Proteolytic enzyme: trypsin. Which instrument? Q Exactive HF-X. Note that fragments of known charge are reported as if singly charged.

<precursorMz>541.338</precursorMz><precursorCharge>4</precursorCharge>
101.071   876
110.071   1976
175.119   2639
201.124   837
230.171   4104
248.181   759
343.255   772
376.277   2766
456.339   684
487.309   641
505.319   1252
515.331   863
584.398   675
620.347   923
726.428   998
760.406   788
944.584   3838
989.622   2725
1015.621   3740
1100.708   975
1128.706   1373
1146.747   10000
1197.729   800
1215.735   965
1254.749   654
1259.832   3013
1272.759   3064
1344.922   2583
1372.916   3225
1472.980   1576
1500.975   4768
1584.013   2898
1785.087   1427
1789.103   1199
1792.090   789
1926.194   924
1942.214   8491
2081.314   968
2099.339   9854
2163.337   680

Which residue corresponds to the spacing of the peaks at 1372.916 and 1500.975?
The residue mass of glutamine (Q) is 128.059, which matches the gap of 128.059.

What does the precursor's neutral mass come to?
2161.323 Da, found by subtracting 1.00728 from the m/z and multiplying the difference by 4.

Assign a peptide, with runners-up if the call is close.
(tmt)-SK(tmt)K(tmt)DLIQM(ox)LVQR
Confidence in the match: 0.90

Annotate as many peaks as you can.
m/z 1146.747: b4
m/z 1500.975: b7
m/z 230.171: tag ion
m/z 1372.916: b6
m/z 1259.832: b5
m/z 1584.013: b8-CH4SO
m/z 175.119: y1
m/z 1344.922: a6
m/z 1472.980: a7
m/z 726.428: y6-CH4SO
m/z 101.071: Imm-Q
m/z 515.331: y4

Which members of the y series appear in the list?
y1 and y4.

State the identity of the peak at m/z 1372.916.
At m/z 1372.916 the ion is b6, which denotes the first 6 residues (SKKDLI), charge 1+.

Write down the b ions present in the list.
b4, b5, b6 and b7.

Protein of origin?
DNA topoisomerase 2-beta (TOP2B, Q02880), residues 1090 to 1101.